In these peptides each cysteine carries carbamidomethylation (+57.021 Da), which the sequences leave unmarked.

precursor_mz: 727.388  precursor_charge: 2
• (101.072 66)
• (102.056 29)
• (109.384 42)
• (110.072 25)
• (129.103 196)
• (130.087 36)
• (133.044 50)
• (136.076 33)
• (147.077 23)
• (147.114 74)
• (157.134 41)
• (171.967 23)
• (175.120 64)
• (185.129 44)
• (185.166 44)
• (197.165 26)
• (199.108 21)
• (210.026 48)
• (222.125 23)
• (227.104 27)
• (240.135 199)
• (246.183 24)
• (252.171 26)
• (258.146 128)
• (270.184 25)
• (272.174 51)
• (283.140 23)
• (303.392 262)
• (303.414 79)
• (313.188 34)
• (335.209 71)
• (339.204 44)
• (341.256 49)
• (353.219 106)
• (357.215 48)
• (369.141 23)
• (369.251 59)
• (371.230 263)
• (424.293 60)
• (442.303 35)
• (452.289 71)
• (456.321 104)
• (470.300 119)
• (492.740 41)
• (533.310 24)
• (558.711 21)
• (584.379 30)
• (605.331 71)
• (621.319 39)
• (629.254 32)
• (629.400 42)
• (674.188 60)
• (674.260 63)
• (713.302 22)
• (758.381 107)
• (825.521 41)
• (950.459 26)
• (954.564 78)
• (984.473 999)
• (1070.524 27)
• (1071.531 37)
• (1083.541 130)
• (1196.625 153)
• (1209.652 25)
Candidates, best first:
* EKLVPEHWYPR, 0.99
Modified residues: none
Explained intensity: 55%
Cleavages seen: 7 of 10
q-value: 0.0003
Measured neutral mass: 1452.761 Da
Ion assignments: 175.120 y1, 272.174 y2, 621.319 y4, 758.381 y5, 984.473 y7, 492.740 y7++, 1083.541 y8, 1196.625 y9, 258.146 b2, 371.230 b3, 470.300 b4, 240.135 b2-H2O, 353.219 b3-H2O, 452.289 b4-H2O, 102.056 a1, 442.303 a4, 199.108 internal PE-CO, 227.104 internal PE, 341.256 internal KLV, 110.072 immonium H, 136.076 immonium Y

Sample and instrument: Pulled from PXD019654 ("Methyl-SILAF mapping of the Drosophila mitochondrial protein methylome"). Species of origin: Drosophila melanogaster. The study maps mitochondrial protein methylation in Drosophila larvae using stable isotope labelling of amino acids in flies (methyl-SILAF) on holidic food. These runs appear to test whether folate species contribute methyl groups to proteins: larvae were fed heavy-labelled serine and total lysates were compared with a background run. The proteins had been digested by trypsin. Fragmentation mode: HCD.